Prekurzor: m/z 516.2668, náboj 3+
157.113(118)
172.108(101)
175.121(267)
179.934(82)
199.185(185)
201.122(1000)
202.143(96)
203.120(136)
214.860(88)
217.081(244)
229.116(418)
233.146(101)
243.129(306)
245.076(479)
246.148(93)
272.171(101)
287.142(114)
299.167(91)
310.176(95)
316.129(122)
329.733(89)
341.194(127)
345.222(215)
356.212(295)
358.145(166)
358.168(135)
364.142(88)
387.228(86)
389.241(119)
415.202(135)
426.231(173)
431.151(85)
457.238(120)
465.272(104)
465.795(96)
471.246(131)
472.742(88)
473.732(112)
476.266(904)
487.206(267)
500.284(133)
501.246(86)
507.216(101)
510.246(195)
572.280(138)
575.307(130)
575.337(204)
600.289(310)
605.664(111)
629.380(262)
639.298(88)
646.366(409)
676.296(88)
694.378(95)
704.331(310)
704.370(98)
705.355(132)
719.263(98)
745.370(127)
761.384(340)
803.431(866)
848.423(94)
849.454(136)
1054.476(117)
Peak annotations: 175.121 y1, 345.222 y3, 476.266 y4, 646.366 y6, 761.384 y7, 848.423 y8, 245.076 b2, 358.168 b3, 471.246 b4, 600.289 b5, 217.081 a2
Likeliest peptide: DEILEVSDGIMVAR 90%
Elemental formula: C65H111N17O24S
Precursor error: +5.0 ppm
Cleavages seen: 10 of 13
From protein: Pyruvate kinase PKLR (Pklr, P12928)
Protein positions: 324-337
Species: Rattus norvegicus

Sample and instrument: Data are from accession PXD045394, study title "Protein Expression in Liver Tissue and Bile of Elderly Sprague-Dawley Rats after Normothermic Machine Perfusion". The sample comes from Rattus norvegicus. The sample: strain: Sprague-Dawley; material: liver tissue. Digested with trypsin. What were the spectra measured on? impact II.